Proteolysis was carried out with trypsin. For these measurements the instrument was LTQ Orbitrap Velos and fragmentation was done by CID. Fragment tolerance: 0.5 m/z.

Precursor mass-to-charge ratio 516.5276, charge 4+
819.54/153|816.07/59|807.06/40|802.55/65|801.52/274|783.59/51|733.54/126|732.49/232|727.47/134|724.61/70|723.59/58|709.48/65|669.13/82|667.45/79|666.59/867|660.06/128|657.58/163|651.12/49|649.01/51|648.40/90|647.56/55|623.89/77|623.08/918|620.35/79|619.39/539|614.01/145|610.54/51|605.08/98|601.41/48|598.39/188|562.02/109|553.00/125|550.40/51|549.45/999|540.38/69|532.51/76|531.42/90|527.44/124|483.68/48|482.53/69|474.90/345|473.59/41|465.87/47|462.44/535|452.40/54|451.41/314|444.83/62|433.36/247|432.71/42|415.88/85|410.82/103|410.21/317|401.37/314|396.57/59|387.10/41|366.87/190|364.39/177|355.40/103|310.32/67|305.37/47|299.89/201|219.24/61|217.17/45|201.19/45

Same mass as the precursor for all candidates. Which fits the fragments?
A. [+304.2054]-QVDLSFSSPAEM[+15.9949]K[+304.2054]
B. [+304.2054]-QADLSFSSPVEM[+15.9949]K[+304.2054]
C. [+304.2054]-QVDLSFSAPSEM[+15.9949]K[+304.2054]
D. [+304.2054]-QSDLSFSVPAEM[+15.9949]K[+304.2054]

Option B, [+304.2054]-QADLSFSSPVEM[+15.9949]K[+304.2054]. The matched b and y ions number 9 for A, 14 for B, 9 for C and 7 for D.

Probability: 99%
Peak annotations:
- y2++, 299.89
- y3++, 364.39
- b1, 433.36
- y1, 451.41
- y1 isotope, 452.40
- y5++, 462.44
- b6-H2O++, 474.90
- b7++, 527.44
- y7++, 549.45
- b8-H2O++, 562.02
- y2, 598.39
- b3-H2O, 601.41
- y8-H2O++, 614.01
- b3 or b9++, 619.39
- y8++, 623.08
- y9-H2O++, 657.58
- b10-H2O++, 660.06
- y9++, 666.59
- b10++, 669.13
- y3-H2O, 709.48
- y3, 727.47
- b4, 732.49
- b5-H2O, 801.52
- y12++, 816.07
- b5, 819.54